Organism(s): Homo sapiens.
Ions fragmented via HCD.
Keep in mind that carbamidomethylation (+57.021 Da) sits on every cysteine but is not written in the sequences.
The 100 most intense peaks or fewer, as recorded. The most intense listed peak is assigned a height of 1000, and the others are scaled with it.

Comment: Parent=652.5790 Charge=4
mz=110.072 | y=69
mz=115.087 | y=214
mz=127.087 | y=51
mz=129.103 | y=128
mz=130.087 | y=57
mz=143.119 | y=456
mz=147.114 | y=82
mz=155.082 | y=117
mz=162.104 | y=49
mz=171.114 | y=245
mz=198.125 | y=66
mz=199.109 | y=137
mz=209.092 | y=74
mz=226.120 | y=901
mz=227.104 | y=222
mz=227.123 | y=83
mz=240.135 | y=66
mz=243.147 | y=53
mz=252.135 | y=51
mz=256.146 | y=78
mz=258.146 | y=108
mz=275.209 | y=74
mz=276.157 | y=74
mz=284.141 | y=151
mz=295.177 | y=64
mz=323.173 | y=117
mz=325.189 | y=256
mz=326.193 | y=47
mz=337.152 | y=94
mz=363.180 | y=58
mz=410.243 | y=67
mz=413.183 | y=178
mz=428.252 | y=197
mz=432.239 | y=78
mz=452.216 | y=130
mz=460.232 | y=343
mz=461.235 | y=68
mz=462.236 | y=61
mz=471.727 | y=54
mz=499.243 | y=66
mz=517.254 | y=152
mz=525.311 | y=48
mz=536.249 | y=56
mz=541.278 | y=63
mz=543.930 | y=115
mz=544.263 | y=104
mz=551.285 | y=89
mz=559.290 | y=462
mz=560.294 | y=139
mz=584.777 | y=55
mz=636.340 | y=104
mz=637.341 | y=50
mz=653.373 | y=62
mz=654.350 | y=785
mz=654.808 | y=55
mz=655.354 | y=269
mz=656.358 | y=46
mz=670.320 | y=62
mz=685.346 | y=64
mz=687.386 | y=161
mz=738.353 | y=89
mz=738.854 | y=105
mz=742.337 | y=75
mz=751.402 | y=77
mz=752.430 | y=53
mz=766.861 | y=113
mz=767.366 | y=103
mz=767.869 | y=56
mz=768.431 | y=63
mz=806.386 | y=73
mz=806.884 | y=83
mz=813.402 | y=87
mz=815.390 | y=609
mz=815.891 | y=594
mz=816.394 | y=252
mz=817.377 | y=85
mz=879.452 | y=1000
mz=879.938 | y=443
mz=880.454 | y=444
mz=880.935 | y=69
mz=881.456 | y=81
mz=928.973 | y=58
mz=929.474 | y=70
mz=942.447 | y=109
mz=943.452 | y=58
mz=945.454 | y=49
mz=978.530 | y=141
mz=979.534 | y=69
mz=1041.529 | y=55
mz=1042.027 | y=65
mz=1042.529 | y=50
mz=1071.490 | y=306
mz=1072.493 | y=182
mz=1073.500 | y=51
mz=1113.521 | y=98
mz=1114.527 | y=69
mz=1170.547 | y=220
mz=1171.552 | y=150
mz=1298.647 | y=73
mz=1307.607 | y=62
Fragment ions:
- 110.072: immonium H
- 127.087: internal PG-CO
- 129.103: y1-H2O
- 130.087: y1-NH3
- 143.119: internal GL-CO
- 147.114: y1
- 155.082: internal PG
- 171.114: internal GL
- 198.125: internal PQ-CO
- 199.109: internal EP-CO
- 209.092: internal EP-H2O
- 226.120: internal PQ
- 227.104: internal EP
- 227.123: internal PQ isotope
- 252.135: internal PGP
- 256.146: internal PW-CO
- 258.146: y2-H2O
- 276.157: y2
- 284.141: internal PW
- 323.173: internal PGPA
- 325.189: internal PQV
- 326.193: internal PQV isotope
- 363.180: internal GPAH
- 410.243: b4-H2O
- 413.183: internal EPW
- 428.252: b4
- 452.216: internal PEPQ
- 460.232: internal PGPAH
- 461.235: internal PGPAH isotope
- 517.254: internal PGPAHG
- 525.311: b5
- 541.278: y4-H2O
- 543.930: y15^3+
- 544.263: y15^3+ isotope
- 551.285: internal PEPQV
- 559.290: y4
- 560.294: y4 isotope
- 636.340: b6-H2O
- 637.341: b6-H2O isotope
- 654.350: b6
- 655.354: b6 isotope
- 656.358: b6 2nd isotope
- 670.320: y5-H2O
- 738.353: y13^2+
- 738.854: y13^2+ isotope
- 751.402: b7
- 766.861: y14^2+
- 767.366: y14^2+ isotope
- 767.869: y14^2+ 2nd isotope
- 806.386: y15-H2O^2+
- 806.884: y15-NH3^2+
- 815.390: y15^2+
- 815.891: y15^2+ isotope
- 816.394: y15^2+ 2nd isotope
- 817.377: y6
- 978.530: b9
- 979.534: b9 isotope
- 1113.521: y9
- 1114.527: y9 isotope
- 1170.547: y10
- 1171.552: y10 isotope
- 1307.607: y11
Possible peptides:
1. KGLEPEPQVPGPAHGPAQEEPWEK (99%)
Modifications: none | Monoisotopic mass: 2606.2765 Da | Error: +4.0 ppm | Intensity explained: 68% | Bond coverage: 14 of 23 | Protein: Zinc finger protein 232 (ZNF232, Q9UNY5) | Position in protein: 159-182 | Measured neutral mass: 2606.287 Da